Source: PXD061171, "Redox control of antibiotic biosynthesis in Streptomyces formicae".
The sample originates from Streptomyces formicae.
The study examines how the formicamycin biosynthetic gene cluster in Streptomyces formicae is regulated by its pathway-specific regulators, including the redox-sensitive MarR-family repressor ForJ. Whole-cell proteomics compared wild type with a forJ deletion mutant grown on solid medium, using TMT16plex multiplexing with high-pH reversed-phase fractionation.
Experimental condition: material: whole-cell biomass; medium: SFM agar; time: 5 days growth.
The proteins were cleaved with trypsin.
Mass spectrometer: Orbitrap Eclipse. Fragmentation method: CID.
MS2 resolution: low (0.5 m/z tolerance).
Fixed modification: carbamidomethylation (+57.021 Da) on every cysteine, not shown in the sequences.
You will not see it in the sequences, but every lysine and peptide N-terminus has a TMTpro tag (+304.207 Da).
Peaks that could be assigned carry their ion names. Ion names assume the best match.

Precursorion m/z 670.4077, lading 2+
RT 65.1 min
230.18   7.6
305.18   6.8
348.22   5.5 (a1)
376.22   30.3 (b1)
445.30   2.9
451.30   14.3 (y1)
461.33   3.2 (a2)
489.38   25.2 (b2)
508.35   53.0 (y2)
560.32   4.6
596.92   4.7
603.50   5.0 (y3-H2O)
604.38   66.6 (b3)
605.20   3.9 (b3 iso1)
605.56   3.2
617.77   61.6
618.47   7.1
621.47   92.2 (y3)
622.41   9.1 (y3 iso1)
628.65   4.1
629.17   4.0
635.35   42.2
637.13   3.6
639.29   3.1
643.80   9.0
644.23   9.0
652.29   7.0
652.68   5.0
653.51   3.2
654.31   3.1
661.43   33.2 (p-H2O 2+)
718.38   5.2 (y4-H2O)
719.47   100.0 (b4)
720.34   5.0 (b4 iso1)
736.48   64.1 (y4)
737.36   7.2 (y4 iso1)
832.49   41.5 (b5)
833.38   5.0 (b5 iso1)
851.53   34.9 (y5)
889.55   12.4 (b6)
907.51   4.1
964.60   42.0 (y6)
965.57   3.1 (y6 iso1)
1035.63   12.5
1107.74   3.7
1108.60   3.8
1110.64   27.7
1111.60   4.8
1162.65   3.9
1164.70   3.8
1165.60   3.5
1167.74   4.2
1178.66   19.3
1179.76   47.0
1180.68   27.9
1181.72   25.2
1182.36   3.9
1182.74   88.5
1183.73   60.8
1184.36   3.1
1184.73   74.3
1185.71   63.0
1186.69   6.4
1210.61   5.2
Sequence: ALDDIGK, 99%
Calculated mass: 1338.8004 Da
Bonds covered: 6 of 6
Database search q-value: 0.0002
Neutral mass: 1338.801 Da